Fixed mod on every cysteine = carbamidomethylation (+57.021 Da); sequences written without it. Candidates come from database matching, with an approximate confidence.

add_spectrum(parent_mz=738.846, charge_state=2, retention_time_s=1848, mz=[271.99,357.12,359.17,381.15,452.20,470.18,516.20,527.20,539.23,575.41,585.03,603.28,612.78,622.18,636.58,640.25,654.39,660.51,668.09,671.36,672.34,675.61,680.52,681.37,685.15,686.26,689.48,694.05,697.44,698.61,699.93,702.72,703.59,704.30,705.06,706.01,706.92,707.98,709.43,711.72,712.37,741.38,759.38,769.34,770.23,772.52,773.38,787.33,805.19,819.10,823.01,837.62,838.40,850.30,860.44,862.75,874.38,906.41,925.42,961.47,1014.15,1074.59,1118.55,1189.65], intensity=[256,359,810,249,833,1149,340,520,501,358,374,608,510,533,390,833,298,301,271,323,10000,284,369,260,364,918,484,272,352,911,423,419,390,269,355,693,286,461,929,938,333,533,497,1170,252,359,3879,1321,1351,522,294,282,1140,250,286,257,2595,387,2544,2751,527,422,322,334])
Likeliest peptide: DTAS[+27.9949]LSTTPSESPR (70%); or DT[+27.9949]ASLSTTPSESPR (10%); or [+27.9949]-DTASLSTTPSESPR (5%)
Localization is not certain.
Identified fragments (top candidate):
672.34	y6
773.38	y7
961.47	y9
874.38	y8
787.33	b8-H2O
470.18	y4-H2O
686.26	b7-H2O
359.17	y3
603.28	b6
1074.59	y10
516.20	b5
1189.65	y11
1118.55	b11
654.39	y6-H2O
704.30	b7

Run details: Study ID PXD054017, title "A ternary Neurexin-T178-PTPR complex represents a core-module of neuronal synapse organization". The study covers Mus musculus and Rattus norvegicus. The protease used was trypsin. How were the ions fragmented? By CID. Fragment tolerance: 0.5 m/z.